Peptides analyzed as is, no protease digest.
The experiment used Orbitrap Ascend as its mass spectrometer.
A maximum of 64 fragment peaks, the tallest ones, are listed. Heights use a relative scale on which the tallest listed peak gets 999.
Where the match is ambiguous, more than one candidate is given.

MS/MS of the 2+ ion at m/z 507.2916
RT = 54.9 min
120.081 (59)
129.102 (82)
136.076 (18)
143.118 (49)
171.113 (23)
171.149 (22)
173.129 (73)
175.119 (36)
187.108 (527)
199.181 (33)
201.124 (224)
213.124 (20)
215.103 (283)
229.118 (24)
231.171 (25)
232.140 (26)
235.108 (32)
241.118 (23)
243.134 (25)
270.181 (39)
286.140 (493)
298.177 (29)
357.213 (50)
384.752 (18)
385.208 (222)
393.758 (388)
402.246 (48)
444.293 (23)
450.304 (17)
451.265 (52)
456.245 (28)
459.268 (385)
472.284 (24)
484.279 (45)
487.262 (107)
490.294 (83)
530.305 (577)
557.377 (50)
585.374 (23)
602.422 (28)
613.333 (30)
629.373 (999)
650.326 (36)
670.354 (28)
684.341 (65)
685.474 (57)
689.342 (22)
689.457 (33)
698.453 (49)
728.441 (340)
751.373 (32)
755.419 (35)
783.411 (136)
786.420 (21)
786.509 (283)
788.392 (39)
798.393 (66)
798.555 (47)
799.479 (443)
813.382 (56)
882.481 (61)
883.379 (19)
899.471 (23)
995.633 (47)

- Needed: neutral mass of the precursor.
  1012.569 Da = 2 × (m/z − 1.00728).

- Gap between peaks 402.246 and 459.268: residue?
  A residue mass of 57.021, that of glycine (G), matches the observed gap of 57.022.

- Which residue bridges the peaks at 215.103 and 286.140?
  Difference 71.037, in line with alanine (A) (residue mass 71.037).

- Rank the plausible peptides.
  DVAVVAGGLGR 0.99

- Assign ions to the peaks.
  internal VA-CO 143.118, internal VA 171.113, y1 175.119, a2 187.108, b2 215.103, y2 232.140, internal VAV 270.181, b3 286.140, a4 357.213, b4 385.208, y4 402.246, y5 459.268, b5 484.279, y6 530.305, y7 629.373, y8 728.441, y9 799.479
Probably mixed in: NTIKLIVGR, 2+, precursor 507.33. Ions: y4 444.293, y5 557.377, y6 685.474, y7 798.555